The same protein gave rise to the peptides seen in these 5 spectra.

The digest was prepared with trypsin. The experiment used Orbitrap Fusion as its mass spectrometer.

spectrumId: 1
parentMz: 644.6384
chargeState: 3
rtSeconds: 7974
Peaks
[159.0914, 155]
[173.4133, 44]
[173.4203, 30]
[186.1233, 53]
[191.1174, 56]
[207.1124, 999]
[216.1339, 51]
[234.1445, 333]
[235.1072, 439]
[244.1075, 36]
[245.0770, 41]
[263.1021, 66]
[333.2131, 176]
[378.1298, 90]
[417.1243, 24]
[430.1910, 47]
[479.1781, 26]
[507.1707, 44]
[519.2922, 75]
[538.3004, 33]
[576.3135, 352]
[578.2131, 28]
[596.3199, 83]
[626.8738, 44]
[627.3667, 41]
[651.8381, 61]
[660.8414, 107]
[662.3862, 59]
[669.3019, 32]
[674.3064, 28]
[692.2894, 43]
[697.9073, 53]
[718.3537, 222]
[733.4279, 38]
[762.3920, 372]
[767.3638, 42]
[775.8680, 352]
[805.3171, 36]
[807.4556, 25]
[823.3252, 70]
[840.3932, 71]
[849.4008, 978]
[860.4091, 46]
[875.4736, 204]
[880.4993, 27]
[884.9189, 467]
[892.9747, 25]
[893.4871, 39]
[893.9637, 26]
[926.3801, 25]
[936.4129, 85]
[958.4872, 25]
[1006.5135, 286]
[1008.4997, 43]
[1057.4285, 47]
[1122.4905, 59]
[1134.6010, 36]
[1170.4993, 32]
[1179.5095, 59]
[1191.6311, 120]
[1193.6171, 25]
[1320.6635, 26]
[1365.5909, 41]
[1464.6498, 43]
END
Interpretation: YAFDDEGKMLWGWVSK
Confidence in the match: 0.99
Marked peaks: {"a2": 207.1124, "y14++": 849.4008, "y15++": 884.9189, "b2": 235.1072, "y6": 762.3920, "y5": 576.3135, "y13++": 775.8680, "y2": 234.1445, "y8": 1006.5135, "y12++": 718.3537, "y7": 875.4736, "y3": 333.2131, "W immonium": 159.0914, "y10": 1191.6311, "y11++": 660.8414, "FDD internal": 378.1298, "y10++": 596.3199, "y4": 519.2922, "y14-H2O++": 840.3932, "FD internal": 263.1021, "y11-H2O++": 651.8381, "GK internal": 186.1233, "y2-H2O": 216.1339, "DEGK internal": 430.1910, "b9": 1057.4285, "FDDE internal": 507.1707, "DE internal": 245.0770, "WG internal": 244.1075, "y9": 1134.6010, "b10": 1170.4993, "y11": 1320.6635, "b8": 926.3801, "DDEG internal": 417.1243}

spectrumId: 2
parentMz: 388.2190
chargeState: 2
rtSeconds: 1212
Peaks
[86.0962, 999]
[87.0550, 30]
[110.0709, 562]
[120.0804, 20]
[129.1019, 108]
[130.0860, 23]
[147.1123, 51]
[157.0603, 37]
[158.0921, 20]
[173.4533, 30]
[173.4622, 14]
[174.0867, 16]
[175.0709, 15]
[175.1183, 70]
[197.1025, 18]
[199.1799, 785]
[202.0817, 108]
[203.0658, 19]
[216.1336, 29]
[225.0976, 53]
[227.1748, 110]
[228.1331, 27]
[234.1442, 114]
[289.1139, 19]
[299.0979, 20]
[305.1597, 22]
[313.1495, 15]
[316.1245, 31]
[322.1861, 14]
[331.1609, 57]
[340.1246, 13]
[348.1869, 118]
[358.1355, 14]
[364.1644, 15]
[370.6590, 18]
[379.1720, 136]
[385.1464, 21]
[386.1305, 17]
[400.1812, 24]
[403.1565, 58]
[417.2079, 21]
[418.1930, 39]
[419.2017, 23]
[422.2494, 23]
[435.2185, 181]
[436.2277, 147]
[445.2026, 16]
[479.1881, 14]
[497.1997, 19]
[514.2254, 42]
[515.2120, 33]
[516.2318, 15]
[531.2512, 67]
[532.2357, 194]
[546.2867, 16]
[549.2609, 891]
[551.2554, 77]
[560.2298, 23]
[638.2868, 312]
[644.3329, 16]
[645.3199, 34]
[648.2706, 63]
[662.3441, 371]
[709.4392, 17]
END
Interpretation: IINSNSK
Confidence in the match: 0.99
Marked peaks: {"L/I immonium": 86.0962, "y5": 549.2609, "a2": 199.1799, "y6": 662.3441, "y5-NH3": 532.2357, "y4": 435.2185, "y3": 348.1869, "y2": 234.1442, "b2": 227.1748, "NS internal": 202.0817, "y1-H2O": 129.1019, "y5-H2O": 531.2512, "NSNS internal": 403.1565, "y3-NH3": 331.1609, "y1": 147.1123, "y4-NH3": 418.1930, "y6-NH3": 645.3199, "NSN internal": 316.1245, "N immonium": 87.0550, "y2-H2O": 216.1336, "IN internal": 228.1331, "y1-NH3": 130.0860, "y4-H2O": 417.2079, "SNS internal": 289.1139, "NS-CO internal": 174.0867, "y6-H2O": 644.3329}

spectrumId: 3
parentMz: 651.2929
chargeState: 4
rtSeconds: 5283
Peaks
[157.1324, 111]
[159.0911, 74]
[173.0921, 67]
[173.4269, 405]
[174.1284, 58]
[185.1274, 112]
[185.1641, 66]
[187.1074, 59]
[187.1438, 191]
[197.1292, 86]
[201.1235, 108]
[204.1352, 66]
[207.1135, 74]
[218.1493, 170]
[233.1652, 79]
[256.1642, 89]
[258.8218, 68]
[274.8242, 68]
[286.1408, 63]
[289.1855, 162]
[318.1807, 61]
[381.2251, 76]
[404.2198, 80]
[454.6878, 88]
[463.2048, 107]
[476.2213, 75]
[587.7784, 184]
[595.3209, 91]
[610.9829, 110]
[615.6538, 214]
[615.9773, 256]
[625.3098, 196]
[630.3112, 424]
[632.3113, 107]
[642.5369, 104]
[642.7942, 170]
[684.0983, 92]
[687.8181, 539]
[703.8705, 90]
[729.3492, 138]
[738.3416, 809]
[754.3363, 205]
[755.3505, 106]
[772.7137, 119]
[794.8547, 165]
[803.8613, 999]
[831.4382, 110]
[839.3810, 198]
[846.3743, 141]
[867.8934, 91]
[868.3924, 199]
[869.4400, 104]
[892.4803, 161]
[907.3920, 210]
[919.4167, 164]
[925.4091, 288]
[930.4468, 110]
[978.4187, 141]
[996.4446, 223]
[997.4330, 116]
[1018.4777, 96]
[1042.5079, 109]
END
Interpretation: KYAFDENGAMTAEWSRDPEDAAK
Confidence in the match: 0.99
Marked peaks: {"y14++": 803.8613, "y13++": 738.3416, "y12++": 687.8181, "y6": 630.3112, "b8": 925.4091, "b9": 996.4446, "b8-H2O": 907.3920, "b6": 754.3363, "b7": 868.3924, "y15++": 839.3810, "b5": 625.3098, "y10++": 587.7784, "y2": 218.1493, "y14-H2O++": 794.8547, "y3": 289.1855, "b9-H2O": 978.4187, "y13-H2O++": 729.3492, "y2-NH3": 201.1235, "b8++": 463.2048, "y16++": 867.8934, "b8-NH3++": 454.6878, "y4": 404.2198, "W immonium": 159.0911, "TA internal": 173.0921}

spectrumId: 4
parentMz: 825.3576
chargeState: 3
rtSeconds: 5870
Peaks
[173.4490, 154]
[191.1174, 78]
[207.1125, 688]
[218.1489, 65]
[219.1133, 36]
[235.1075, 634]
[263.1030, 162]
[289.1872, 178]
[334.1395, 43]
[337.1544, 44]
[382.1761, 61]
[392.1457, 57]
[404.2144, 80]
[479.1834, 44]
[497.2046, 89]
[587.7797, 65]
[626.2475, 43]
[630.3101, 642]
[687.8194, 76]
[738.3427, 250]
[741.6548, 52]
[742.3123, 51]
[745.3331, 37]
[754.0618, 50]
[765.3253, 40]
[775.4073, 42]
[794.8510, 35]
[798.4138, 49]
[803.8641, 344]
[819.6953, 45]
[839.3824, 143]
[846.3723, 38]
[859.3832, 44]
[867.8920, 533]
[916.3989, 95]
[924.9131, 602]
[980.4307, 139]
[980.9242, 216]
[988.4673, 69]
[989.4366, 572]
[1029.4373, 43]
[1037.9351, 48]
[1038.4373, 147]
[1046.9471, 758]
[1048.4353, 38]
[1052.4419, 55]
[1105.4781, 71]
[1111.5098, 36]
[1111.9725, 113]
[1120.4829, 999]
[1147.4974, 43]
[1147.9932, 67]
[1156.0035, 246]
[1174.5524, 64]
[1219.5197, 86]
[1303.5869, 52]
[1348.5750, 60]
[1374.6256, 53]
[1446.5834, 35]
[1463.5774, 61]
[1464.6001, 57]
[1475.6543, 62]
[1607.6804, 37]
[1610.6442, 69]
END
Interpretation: YAFDENGAMTAEWSRDPEDAAK
Confidence in the match: 0.99
Marked peaks: {"y20++": 1120.4829, "y19++": 1046.9471, "a2": 207.1125, "y6": 630.3101, "b2": 235.1075, "y17++": 924.9131, "y18++": 989.4366, "y16++": 867.8920, "y14++": 803.8641, "y13++": 738.3427, "y21++": 1156.0035, "y18-NH3++": 980.9242, "y3": 289.1872, "FD internal": 263.1030, "y19-NH3++": 1038.4373, "y15++": 839.3824, "y18-H2O++": 980.4307, "y20-NH3++": 1111.9725, "y17-NH3++": 916.3989, "b4": 497.2046, "y4": 404.2144, "AF-CO internal": 191.1174, "y12++": 687.8194, "y9": 988.4673, "y21-NH3++ 13C": 1147.9932, "y2": 218.1489, "y10++": 587.7797, "y10": 1174.5524, "b3": 382.1761, "FDE internal": 392.1457, "y12": 1374.6256, "y11": 1303.5869, "y19-H2O++": 1037.9351, "y16-NH3++": 859.3832, "AFD internal": 334.1395, "y21-NH3++": 1147.4974, "b5": 626.2475, "y7": 745.3331, "AF internal": 219.1133, "y14-H2O++": 794.8510}

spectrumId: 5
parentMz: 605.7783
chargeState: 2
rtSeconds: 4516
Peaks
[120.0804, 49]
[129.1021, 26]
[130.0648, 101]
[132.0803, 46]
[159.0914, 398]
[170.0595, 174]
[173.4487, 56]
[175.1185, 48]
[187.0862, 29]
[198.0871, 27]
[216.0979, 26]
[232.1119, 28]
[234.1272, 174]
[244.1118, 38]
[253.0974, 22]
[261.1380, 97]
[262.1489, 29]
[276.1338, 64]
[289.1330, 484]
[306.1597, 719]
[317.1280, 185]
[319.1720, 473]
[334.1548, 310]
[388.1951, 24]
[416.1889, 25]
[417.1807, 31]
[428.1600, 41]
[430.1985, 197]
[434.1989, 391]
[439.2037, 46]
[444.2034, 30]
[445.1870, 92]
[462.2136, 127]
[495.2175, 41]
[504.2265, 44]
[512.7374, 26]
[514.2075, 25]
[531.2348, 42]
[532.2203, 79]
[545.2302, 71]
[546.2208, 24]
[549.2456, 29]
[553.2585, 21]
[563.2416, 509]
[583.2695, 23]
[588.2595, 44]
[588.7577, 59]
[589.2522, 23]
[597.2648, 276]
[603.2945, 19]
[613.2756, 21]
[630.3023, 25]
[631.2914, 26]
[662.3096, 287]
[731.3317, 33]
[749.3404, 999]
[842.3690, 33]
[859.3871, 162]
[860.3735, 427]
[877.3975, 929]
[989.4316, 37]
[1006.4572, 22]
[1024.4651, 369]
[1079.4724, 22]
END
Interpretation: WFQSVEDGSR
Confidence in the match: 0.99
Marked peaks: {"y7": 749.3404, "y8": 877.3975, "a2": 306.1597, "y5": 563.2416, "y3": 319.1720, "y8-NH3": 860.3735, "W immonium": 159.0914, "y4": 434.1989, "y9": 1024.4651, "b2": 334.1548, "y6": 662.3096, "p-NH3++": 597.2648, "y8-H2O++": 430.1985, "y8-H2O": 859.3871, "b3": 462.2136, "b3-NH3": 445.1870, "b4-NH3": 532.2203, "y5-H2O": 545.2302, "FQ internal": 276.1338, "F immonium": 120.0804, "y1": 175.1185, "y8++": 439.2037, "y9-NH3++": 504.2265, "b4-H2O": 531.2348, "y7-H2O": 731.3317, "b3-H2O": 444.2034, "y2": 262.1489, "b4": 549.2456, "QS-H2O internal": 198.0871, "y9++": 512.7374, "QS internal": 216.0979, "b5-NH3": 631.2914, "y4-H2O": 416.1889, "b5-H2O": 630.3023, "y9-H2O": 1006.4572}

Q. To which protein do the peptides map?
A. Argininosuccinate lyase (GPL26_29645, A0AA41FMU1, Enterocloster citroniae).

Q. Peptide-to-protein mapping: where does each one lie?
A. YAFDDEGKMLWGWVSK (103-118), KYAFDENGAMTAEWSRDPEDAAK (207-229), YAFDENGAMTAEWSRDPEDAAK (208-229), WFQSVEDGSR (251-260), IINSNSK (513-519).

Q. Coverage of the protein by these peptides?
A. 56 out of 543 residues (10%).